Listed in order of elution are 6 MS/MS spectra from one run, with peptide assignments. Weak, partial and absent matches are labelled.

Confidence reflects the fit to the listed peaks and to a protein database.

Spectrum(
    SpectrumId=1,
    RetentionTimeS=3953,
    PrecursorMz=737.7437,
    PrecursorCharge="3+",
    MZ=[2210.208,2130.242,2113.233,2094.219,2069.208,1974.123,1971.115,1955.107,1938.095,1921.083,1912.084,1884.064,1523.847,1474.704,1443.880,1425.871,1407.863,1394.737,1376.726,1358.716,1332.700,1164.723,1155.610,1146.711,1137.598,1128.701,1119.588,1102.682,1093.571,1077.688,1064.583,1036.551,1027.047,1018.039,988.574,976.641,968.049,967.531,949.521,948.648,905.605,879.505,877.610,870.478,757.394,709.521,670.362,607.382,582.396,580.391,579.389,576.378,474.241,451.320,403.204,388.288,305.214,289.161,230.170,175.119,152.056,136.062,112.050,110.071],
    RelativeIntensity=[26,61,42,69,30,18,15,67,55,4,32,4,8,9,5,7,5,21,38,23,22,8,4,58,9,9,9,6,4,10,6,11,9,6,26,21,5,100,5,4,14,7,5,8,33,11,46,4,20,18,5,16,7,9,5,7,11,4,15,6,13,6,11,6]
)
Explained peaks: y1 175.119, y3 289.161, y4 403.204, y5 474.241, y7 670.362, y8 757.394, y9 870.478, y10 967.531, y15 1474.704, b3 905.605, b4 976.641, b5 1077.688, y10-H2O 949.521, y11-H3PO4 1036.551, y12-H3PO4 1137.598, y15-H3PO4 1376.726, b6-H3PO4 1146.711, b9-H3PO4 1443.880, b9-H2O 1523.847, a1 709.521, a3 877.610, a4 948.648, tag ion 305.214
Peptide candidates:
  [+304.2071]-K[+304.2071]PAATS[+79.9663]PLSPVANGGR, probability 0.99
Monoisotopic mass: 2210.2070 Da
Bond coverage: 12 of 15
Order not shown by the fragments: P2-A3, P10-V11

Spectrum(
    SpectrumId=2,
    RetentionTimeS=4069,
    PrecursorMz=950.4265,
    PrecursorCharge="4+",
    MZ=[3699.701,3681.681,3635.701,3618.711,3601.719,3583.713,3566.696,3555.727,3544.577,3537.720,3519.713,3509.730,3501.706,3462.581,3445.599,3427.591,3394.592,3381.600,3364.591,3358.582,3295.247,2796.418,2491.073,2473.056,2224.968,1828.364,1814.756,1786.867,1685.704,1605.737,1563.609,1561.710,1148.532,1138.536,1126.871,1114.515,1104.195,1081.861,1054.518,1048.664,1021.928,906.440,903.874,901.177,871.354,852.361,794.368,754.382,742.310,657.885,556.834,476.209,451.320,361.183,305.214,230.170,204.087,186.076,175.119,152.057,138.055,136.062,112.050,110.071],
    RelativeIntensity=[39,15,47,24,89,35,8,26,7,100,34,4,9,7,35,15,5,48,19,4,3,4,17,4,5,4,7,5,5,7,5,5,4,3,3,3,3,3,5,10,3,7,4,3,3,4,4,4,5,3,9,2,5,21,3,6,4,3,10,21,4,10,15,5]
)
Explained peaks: y1 175.119, y3 361.183, y4 476.209, y6 742.310, y7 871.354, b4 2+ 556.834, y17-H3PO4 1814.756, y19-H3PO4 2+ 1021.928, b4-CH4SO 1048.664, H immonium 110.071, tag ion 305.214
Peptide candidates:
  [+304.2071]-M[+15.9949]K[+304.2071]LDHELS[+79.9663]LDRESEAGTGSS[+79.9663]EHEDGER, probability 0.30
  [+304.2071]-M[+15.9949]K[+304.2071]LDHELS[+79.9663]LDRESEAGTGS[+79.9663]SEHEDGER, probability 0.20
  [+304.2071]-M[+15.9949]K[+304.2071]LDHELS[+79.9663]LDRES[+79.9663]EAGTGSSEHEDGER, probability 0.20
  [+304.2071]-M[+15.9949]K[+304.2071]LDHELS[+79.9663]LDRESEAGT[+79.9663]GSSEHEDGER, probability 0.10
Too few site-determining ions to place the modification firmly.

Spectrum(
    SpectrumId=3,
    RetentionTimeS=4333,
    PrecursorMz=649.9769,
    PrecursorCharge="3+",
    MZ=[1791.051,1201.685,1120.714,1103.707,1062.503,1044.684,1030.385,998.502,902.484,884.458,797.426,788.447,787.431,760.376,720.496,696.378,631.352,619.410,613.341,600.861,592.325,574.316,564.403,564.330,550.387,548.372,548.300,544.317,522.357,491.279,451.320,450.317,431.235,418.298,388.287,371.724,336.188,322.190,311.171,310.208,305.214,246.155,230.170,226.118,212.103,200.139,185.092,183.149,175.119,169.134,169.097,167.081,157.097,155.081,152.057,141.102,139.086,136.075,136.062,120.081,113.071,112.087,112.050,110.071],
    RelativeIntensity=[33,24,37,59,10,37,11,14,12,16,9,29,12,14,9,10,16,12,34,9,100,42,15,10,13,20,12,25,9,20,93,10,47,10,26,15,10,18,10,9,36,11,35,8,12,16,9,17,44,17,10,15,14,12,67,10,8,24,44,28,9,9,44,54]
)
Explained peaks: y1 175.119, y2 246.155, y4 431.235, y5 544.317, b2 491.279, b3 592.325, b5 788.447, b6 902.484, y6-H3PO4 613.341, y7-H3PO4 760.376, y10-H3PO4 1062.503, b3-H2O 574.316, a3 564.330, internal-PVN 311.171, R-NH3 immonium 112.087, tag ion 305.214
Peptide candidates:
  [+304.2071]-GETPVNSTM[+15.9949]S[+79.9663]IGQAR, probability 0.45
  [+304.2071]-GETPVNS[+79.9663]TM[+15.9949]SIGQAR, probability 0.35
  [+304.2071]-GETPVNST[+79.9663]M[+15.9949]SIGQAR, probability 0.20
Too few site-determining ions to place the modification firmly.

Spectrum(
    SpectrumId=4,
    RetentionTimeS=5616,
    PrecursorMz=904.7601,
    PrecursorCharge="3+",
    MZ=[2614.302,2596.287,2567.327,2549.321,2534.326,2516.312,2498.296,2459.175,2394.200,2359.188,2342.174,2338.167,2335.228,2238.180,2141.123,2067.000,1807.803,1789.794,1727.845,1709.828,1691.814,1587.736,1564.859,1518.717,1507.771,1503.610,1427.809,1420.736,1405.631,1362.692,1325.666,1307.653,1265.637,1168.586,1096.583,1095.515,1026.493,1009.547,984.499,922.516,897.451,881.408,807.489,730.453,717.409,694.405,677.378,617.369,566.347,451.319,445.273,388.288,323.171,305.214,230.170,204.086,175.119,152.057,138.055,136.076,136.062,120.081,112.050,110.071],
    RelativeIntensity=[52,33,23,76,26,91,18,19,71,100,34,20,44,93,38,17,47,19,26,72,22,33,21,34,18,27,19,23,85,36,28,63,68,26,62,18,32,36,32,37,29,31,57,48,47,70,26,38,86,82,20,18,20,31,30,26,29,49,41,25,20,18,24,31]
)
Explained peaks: y1 451.319, y2 566.347, y3 694.405, y4 807.489, y5 922.516, y6 1009.547, y7 1096.583, b9 1503.610, y3-NH3 677.378, b3-H3PO4 617.369, b4-H3PO4 730.453, b5-H3PO4 897.451, b6-H3PO4 1026.493, b9-H3PO4 1405.631, b10-H3PO4 1518.717, b13-H3PO4 1807.803, Y immonium 136.076, tag ion 305.214
Peptide candidates:
  [+304.2071]-SRS[+79.9663]LS[+79.9663]ESYELSSDLQDK[+304.2071], probability 0.60
  [+304.2071]-SRS[+79.9663]LSES[+79.9663]YELSSDLQDK[+304.2071], probability 0.15
  [+304.2071]-S[+79.9663]RSLS[+79.9663]ESYELSSDLQDK[+304.2071], probability 0.15
Too few site-determining ions to place the modification firmly.

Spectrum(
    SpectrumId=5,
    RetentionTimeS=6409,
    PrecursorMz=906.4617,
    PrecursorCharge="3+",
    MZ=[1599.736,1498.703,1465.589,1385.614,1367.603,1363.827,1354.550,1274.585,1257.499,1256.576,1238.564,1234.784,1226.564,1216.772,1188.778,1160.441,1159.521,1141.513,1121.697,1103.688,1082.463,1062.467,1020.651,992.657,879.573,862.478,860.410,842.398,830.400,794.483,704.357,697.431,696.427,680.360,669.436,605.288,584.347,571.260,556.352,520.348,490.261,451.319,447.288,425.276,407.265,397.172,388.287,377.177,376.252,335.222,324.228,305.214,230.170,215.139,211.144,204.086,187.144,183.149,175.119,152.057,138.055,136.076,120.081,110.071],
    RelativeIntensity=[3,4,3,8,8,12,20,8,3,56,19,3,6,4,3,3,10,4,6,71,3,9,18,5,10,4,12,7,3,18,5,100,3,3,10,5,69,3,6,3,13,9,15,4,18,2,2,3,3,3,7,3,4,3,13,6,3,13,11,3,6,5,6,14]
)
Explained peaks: y1 175.119, y3 377.177, y4 490.261, y5 605.288, y6 704.357, y10 1160.441, y11 1257.499, y12 1354.550, b1 376.252, b2 447.288, b3 584.347, b4 697.431, b5 794.483, b7 1020.651, b8 1121.697, b9 1234.784, b10 1363.827, y8-H3PO4 860.410, y10-H3PO4 1062.467, y11-H3PO4 1159.521, y12-H3PO4 1256.576, y13-H3PO4 1385.614, y13-H2O 1465.589, y14-H3PO4 1498.703, y15-H3PO4 1599.736, b8-H2O 1103.688, b9-H2O 1216.772, a3 556.352, a4 669.436, a7 992.657, internal-LP-CO 183.149, internal-LT-CO 187.144, internal-LP 211.144, internal-LT 215.139, internal-LPL 324.228, internal-PPSD 397.172, internal-PLLT 425.276, H immonium 110.071, tag ion 305.214
Peptide candidates:
  [+304.2071]-AAHLPLLTIEPPSDS[+79.9663]SVDLSDR, probability 0.50
  [+304.2071]-AAHLPLLTIEPPSDSS[+79.9663]VDLSDR, probability 0.45
Too few site-determining ions to place the modification firmly.

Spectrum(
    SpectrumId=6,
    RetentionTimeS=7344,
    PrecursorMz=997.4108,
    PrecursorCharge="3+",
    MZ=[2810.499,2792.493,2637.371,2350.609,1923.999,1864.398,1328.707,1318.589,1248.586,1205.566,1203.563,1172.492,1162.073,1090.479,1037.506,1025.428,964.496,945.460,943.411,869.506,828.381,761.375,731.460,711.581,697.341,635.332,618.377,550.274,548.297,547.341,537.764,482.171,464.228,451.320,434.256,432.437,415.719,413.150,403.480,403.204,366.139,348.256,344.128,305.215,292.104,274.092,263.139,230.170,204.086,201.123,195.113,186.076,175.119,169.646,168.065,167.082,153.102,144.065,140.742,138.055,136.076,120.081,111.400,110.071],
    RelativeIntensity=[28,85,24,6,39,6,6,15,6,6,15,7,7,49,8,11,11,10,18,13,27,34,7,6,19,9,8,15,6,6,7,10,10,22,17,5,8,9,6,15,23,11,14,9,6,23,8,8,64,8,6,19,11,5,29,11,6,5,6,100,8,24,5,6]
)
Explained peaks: y1 175.119, y5 403.204, y6 550.274, y7 697.341, y8 828.381, y9 943.411, y10 1090.479, y11 1203.563, y12 1318.589, b1 434.256, b3 548.297, b4 635.332, b6-H3PO4 761.375, b8-H3PO4 945.460, b8-H2O 1025.428, b9-H2O 1172.492, internal-PMD 344.128, F immonium 120.081, tag ion 305.215
Peptide candidates:
  [+304.2071]-EGGSGS[+79.9663]PSFSS[+79.9663]PMDIFDMFFGGGGR, probability 0.75
  [+304.2071]-EGGSGS[+79.9663]PSFS[+79.9663]SPMDIFDMFFGGGGR, probability 0.15
Too few site-determining ions to place the modification firmly.

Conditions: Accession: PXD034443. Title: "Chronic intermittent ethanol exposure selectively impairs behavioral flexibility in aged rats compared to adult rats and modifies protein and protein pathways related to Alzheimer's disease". Species sampled: Rattus norvegicus. Hippocampus homogenized in 8 M urea/HEPES by sonication, reduced with TCEP, alkylated with iodoacetamide, trypsin digested; TMTpro labelled, fractionated, phosphopeptides enriched for phospho runs; analysed on Q Exactive HF. Experimental condition: material: hippocampus; time: young adult (8 weeks old at start); extract: phosphopeptide enrichment; tmt mix: ethanol gavage and water gavage rats; fraction: 10. Enzyme used for proteolysis: trypsin. Which instrument? Q Exactive HF.